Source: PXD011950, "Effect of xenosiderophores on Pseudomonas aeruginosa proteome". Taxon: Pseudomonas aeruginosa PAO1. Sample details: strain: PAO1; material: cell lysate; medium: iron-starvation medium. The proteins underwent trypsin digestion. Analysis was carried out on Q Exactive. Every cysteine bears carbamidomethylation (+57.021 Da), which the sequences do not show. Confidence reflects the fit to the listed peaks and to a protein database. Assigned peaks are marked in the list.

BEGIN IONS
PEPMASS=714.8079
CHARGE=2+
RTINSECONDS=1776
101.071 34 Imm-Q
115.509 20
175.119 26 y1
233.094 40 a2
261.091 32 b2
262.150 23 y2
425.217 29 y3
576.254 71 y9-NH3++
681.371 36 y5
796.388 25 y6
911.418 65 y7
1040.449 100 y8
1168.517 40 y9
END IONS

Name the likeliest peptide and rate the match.
MEQEDDKQYSR 99%

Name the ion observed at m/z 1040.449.
Ion: y8. m/z: 1040.449. Corresponds to the last 8 residues (EDDKQYSR), charge 1+.